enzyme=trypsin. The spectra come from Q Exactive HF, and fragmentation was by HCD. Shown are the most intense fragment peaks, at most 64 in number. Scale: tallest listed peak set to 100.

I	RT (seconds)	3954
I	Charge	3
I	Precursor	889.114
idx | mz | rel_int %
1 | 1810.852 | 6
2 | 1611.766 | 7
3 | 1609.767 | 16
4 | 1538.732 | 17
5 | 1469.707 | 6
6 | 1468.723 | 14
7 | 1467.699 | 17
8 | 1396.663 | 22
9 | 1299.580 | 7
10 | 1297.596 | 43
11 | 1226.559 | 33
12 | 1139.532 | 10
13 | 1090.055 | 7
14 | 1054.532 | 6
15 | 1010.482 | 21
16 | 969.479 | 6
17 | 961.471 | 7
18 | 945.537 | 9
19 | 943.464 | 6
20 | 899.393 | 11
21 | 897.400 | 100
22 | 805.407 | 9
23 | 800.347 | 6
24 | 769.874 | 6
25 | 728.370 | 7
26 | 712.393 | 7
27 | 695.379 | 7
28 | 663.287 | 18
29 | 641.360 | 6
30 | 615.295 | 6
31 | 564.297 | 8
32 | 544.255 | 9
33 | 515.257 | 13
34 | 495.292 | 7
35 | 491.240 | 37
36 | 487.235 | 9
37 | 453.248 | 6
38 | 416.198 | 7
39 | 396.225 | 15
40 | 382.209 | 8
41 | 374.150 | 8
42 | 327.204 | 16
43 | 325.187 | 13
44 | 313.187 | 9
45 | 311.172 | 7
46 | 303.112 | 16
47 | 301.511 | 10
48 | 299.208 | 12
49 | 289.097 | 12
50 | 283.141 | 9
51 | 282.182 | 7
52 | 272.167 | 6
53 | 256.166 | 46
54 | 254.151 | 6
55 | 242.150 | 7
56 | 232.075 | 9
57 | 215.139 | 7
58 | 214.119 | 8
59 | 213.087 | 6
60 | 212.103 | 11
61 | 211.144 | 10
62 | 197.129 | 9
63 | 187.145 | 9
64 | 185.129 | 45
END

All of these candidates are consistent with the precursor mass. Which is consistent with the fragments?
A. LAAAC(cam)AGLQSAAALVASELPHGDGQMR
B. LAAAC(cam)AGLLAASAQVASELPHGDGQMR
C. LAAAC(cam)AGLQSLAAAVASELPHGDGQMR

LAAAC(cam)AGLQSLAAAVASELPHGDGQMR, listed as C. Matched b and y fragment ions: 19 for A, 18 for B and 23 for C.

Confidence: firm
What each peak is: 185.129 [b2+], 211.144 [internal LP], 214.119 [internal AAA], 232.075 [internal AC(cam)], 242.150 [internal LQ], 256.166 [b3+], 289.097 [internal C(cam)AG], 299.208 [a4+], 303.112 [internal AAC(cam)], 313.187 [internal AAAV], 327.204 [b4+], 374.150 [internal AAAC(cam)], 487.235 [b5+], 491.240 [y4+], 615.295 [b7+], 663.287 [y6+], 728.370 [b8+], 769.874 [y15++], 800.347 [y7+], 897.400 [y8+], 943.464 [b10+], 969.479 [y19++], 1010.482 [y9+], 1054.532 [y21++], 1090.055 [y22++], 1139.532 [y10+], 1226.559 [y11+], 1297.596 [y12+], 1396.663 [y13+], 1467.699 [y14+], 1538.732 [y15+], 1609.767 [y16+]